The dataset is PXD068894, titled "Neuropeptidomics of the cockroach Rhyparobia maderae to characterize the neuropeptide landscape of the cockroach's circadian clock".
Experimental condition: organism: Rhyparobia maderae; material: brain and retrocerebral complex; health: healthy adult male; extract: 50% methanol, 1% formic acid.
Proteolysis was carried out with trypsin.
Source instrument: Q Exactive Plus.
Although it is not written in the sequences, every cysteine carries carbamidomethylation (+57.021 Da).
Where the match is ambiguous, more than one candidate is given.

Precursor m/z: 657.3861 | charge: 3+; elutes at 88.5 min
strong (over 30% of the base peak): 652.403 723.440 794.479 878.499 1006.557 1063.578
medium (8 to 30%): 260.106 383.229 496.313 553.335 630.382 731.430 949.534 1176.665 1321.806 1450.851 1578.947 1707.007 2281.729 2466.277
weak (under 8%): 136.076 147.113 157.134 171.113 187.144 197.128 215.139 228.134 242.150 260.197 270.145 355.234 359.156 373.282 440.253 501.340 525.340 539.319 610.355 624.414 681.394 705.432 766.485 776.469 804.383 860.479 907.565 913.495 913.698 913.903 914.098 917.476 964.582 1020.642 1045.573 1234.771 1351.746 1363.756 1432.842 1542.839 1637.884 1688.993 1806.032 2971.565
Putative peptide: PTALIGVAAIGGAFTEQILK, 0.99
Mods: none
Elemental formula: C91H152N22O26
Monoisotopic mass: 1969.1248 Da
Explained intensity: 70%
Backbone bonds with an ion: 17 of 19
Assignments: 147.113 [y1]; 260.197 [y2]; 373.282 [y3]; 187.144 [y3^2]; 501.340 [y4]; 630.382 [y5]; 731.430 [y6]; 878.499 [y7]; 949.534 [y8]; 1006.557 [y9]; 1063.578 [y10]; 1176.665 [y11]; 270.145 [b3]; 383.229 [b4]; 496.313 [b5]; 553.335 [b6]; 652.403 [b7]; 723.440 [b8]; 794.479 [b9]; 907.565 [b10]; 964.582 [b11]; 1045.573 [y10-H2O]; 705.432 [b8-H2O]; 776.469 [b9-H2O]; 1806.032 [b19-H2O]; 171.113 [a2]; 242.150 [a3]; 355.234 [a4]; 525.340 [a6]; 766.485 [a9]; 228.134 [internal GVA]; 359.156 [internal TEQ]